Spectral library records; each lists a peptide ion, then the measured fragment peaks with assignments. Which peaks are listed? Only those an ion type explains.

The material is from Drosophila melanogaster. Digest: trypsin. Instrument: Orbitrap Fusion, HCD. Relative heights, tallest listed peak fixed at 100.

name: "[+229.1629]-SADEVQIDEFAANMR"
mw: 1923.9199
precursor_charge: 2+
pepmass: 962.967
mz_values: [120.081, 158.092, 175.119, 230.170, 245.076, 289.132, 289.207, 306.159, 317.201, 339.165, 357.176, 358.161, 360.243, 388.238, 392.144, 403.175, 420.201, 463.181, 474.211, 486.218, 491.238, 503.265, 562.275, 604.313, 632.307, 703.381, 709.344, 731.376, 820.376, 831.439, 838.386, 859.434, 953.413, 972.518, 1066.495, 1087.544, 1176.544, 1177.534, 1194.555, 1195.557, 1216.586, 1293.622, 1422.665, 1423.668, 1537.692, 1538.693, 1608.727]
intensity_values: [12, 9, 34, 74, 14, 12, 17, 11, 34, 5, 9, 5, 13, 19, 6, 17, 8, 5, 5, 5, 10, 100, 10, 16, 88, 14, 31, 50, 6, 8, 87, 63, 18, 16, 14, 31, 5, 8, 14, 16, 19, 17, 20, 31, 7, 10, 5]
ann: ["immonium F", "y1-NH3", "y1", "tag ion", "int DE", "y2-NH3", "a1", "y2", "b1", "int EVQ-H2O", "int EVQ", "int IDE", "a2", "b2", "int DEF", "y3-NH3", "y3", "int DEFA", "y4-NH3", "int QIDE", "y4", "b3", "y5", "a4", "b4", "a5", "y6", "b5", "y7-H2O", "a6", "y7", "b6", "y8", "b7", "y9", "b8", "y10-H2O", "y10-NH3", "y10", "y10 iso1", "b9", "y11", "y12", "y12 iso1", "y13", "y13 iso1", "y14"]
ID confidence: confident, 99%

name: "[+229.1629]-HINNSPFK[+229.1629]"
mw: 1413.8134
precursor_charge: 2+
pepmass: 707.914
mz_values: [230.170, 339.234, 367.229, 376.275, 452.318, 480.313, 523.344, 566.361, 594.356, 620.397, 689.418, 698.908, 699.401, 767.436, 777.421, 795.431, 804.445, 821.472, 892.479, 918.488, 935.515, 1011.557, 1031.575, 1039.552, 1048.599]
intensity_values: [100, 25, 76, 29, 8, 26, 6, 3, 15, 65, 2, 3, 14, 12, 6, 18, 4, 15, 2, 8, 35, 3, 3, 4, 25]
ann: ["tag ion", "a1", "b1", "y1", "a2", "b2", "y2", "a3", "b3", "y3", "y4-H2O", "precursor-H2O++", "precursor-NH3++", "a5", "b5-H2O", "b5", "y5-NH3", "y5", "b6", "y6-NH3", "y6", "a7", "y7-NH3", "b7", "y7"]
ID confidence: confident, 99%

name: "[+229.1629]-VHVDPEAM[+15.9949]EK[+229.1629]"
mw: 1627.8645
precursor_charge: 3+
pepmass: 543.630
mz_values: [199.108, 227.103, 230.170, 233.652, 298.139, 301.243, 329.238, 340.700, 376.275, 389.226, 438.302, 453.747, 466.297, 487.307, 505.318, 565.365, 588.355, 652.353, 659.392, 680.393, 723.391, 788.435, 885.488]
intensity_values: [14, 18, 100, 15, 13, 47, 33, 78, 75, 7, 9, 9, 70, 10, 46, 16, 28, 12, 41, 86, 15, 11, 13]
ann: ["int PE-CO", "int PE", "tag ion", "b2++", "int PEA", "a1", "b1", "b4++", "y1", "b5++", "a2", "b6++", "b2", "y2-H2O", "y2", "b3", "y3-CH4SO", "y3", "y4-CH4SO", "b4", "y4", "y5-CH4SO", "y6-CH4SO"]
ID confidence: confident, 99%

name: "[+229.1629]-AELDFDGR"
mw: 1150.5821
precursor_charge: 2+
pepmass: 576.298
mz_values: [120.081, 157.108, 158.092, 175.119, 215.114, 230.170, 232.140, 235.107, 263.102, 273.212, 301.207, 330.140, 347.167, 378.129, 402.254, 430.249, 477.208, 494.235, 515.338, 543.333, 567.293, 592.235, 609.262, 658.360, 722.346, 777.433, 805.428, 851.388, 902.446, 920.455, 977.479]
intensity_values: [9, 1, 10, 10, 9, 24, 100, 2, 3, 6, 10, 4, 2, 1, 6, 21, 2, 29, 3, 10, 2, 2, 3, 57, 7, 2, 7, 5, 1, 43, 2]
ann: ["immonium F", "y1-H2O", "y1-NH3", "y1", "y2-NH3", "tag ion", "y2", "int DF-CO", "int DF", "a1", "b1", "y3-NH3", "y3", "int DFD", "a2", "b2", "y4-NH3", "y4", "a3", "b3", "precursor-H2O++", "y5-NH3", "y5", "b4", "y6", "a5", "b5", "y7", "b6-H2O", "b6", "b7"]
ID confidence: confident, 99%